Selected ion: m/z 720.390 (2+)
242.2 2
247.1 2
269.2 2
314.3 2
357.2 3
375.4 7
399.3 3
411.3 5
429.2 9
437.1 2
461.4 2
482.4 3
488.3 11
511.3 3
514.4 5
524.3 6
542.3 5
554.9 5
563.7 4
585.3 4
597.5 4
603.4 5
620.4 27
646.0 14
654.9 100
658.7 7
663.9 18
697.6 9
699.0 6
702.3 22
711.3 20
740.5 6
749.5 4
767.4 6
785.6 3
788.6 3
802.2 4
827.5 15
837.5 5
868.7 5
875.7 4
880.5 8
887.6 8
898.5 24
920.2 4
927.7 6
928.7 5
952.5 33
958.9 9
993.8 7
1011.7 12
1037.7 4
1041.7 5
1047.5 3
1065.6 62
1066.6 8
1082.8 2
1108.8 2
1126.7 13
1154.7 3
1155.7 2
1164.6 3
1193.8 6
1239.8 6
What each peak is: 247.1 y2 +DI, 375.4 y3 +K, 488.3 y4 +L, 603.4 y5 +D, 740.5 y6 +H, 827.5 y7 +S, 898.5 y8 +A, 1011.7 y9 +I, 1126.7 y10 +D, 1239.8 y11 +L, 620.4 y11²⁺, 314.3 b3 +SLL, 429.2 b4 +D, 542.3 b5 +I, 837.5 b8 +ASH, 952.5 b9 +D, 1065.6 b10 +L, 1193.8 b11 +K, 654.9 b12²⁺ +D, 357.2 y3-H2O, 880.5 y8-H2O, 411.3 b4-H2O, 524.3 b5-H2O, 646.0 b12-H2O²⁺, 514.4 a5, 711.3 precursor-H2O²⁺, 1066.6 b10 M+1
First choice: SLLDIASHDLKDI - 99%
Share of listed intensity explained: 69% | Neutral mass: 1438.765 Da

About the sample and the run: The sample material stems from Staphylococcus aureus subsp. aureus str. Newman. Recorded for this sample: strain: Newman; material: cells; medium: chemically defined medium without methionine; treatment: methionine addition after methionine deprivation; dose: 10 mM methionine. Peptides were generated by digestion with trypsin. Fragments were measured at unit resolution, so match them within 0.5 m/z.